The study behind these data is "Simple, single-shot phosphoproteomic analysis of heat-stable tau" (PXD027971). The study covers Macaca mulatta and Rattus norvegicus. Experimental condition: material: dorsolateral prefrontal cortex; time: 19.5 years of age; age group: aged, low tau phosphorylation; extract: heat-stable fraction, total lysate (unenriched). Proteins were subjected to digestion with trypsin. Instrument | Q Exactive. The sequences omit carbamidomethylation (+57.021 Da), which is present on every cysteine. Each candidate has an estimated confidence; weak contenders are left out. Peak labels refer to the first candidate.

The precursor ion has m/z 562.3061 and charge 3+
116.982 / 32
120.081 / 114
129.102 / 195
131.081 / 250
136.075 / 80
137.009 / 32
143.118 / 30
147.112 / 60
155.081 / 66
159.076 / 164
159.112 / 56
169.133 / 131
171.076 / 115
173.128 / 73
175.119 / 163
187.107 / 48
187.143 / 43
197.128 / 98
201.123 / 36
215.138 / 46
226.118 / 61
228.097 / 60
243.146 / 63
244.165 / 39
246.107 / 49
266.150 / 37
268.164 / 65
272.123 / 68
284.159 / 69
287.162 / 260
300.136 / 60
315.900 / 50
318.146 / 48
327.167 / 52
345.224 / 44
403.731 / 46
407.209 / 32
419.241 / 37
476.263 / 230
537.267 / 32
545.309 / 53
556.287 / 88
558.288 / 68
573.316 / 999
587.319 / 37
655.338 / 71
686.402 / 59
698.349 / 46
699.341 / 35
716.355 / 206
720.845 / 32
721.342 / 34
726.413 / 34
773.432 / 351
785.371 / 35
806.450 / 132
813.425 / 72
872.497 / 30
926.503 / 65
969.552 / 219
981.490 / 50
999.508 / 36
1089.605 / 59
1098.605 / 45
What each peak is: a(2) 131.081, internal-PG 155.081, b(2) 159.076, internal-SV-CO 159.112, internal-PV-CO 169.133, internal-SL-CO 173.128, y(1) 175.119, internal-SV 187.107, internal-PV 197.128, internal-SL 201.123, b(3)-H2O 228.097, internal-NK 243.146, b(3) 246.107, internal-PVS-H2O 266.150, internal-LPG 268.164, internal-PVS 284.159, y(5)²⁺ 287.162, b(4)-H2O 327.167, b(8)²⁺ 407.209, y(3) 419.241, y(4) 476.263, y(5)-NH3 556.287, y(5) 573.316, b(6) 587.319, y(6) 686.402, b(7)-H2O 698.349, b(7) 716.355, y(7) 773.432, y(8) 872.497, y(9) 969.552, b(10)-H2O 981.490, b(10) 999.508, y(10) 1098.605
Call: SASVNKEPVSLPGIMR
Reliability: secure
Modifications: none
Formula: C72H125N21O23S
Calculated mass: 1683.8978 Da
Precursor error: -0.8 ppm
Backbone bonds with an ion: 11 of 15
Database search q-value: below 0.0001
Observed mass: 1683.896 Da